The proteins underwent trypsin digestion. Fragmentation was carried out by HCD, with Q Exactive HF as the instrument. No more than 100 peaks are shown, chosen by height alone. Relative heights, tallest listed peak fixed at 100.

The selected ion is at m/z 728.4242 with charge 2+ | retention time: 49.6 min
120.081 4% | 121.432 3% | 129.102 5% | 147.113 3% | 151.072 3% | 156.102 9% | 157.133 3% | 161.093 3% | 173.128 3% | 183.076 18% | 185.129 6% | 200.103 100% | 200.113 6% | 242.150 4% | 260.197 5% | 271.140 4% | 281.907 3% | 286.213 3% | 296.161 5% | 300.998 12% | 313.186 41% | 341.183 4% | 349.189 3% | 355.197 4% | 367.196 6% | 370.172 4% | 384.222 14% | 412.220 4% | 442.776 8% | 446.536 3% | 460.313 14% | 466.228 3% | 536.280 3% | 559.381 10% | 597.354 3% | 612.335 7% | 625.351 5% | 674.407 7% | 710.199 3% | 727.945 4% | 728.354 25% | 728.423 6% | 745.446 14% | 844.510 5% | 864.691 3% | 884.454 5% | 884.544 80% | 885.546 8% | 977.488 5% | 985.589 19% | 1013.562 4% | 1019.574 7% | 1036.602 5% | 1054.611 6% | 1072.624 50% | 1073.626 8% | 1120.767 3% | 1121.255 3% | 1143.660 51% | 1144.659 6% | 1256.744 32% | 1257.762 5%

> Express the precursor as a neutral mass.
Using (m/z − 1.00728) × 2, the mass is 1454.834 Da.

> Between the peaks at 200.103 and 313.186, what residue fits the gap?
The interval measures 113.083 and matches leucine or isoleucine (L/I), residue mass 113.084.

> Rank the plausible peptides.
1) AQLASTPLDVK(+72.02)LK (strong)

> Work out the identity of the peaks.
y1-H2O at 129.102, y1 at 147.113, int LA-CO at 157.133, b2-NH3 at 183.076, int LA at 185.129, b2 at 200.103, int QL at 242.150, y2 at 260.197, b3-NH3 at 296.161, b3 at 313.186, b4-NH3 at 367.196, b4 at 384.222, y7²⁺ at 442.776, y3 at 460.313, y4 at 559.381, int PLDVK(+72.02) at 625.351, y5 at 674.407, parent²⁺ at 728.423, y7 at 884.544, y7 M+1 at 885.546, y8 at 985.589, y9-H2O at 1054.611, y9 at 1072.624, y9 M+1 at 1073.626, y10 at 1143.660, y10 M+1 at 1144.659, y11 at 1256.744

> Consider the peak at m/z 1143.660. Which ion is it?
Peak m/z 1143.660 -> y10: the last 10 residues (ASTPLDVKLK), charge 1+.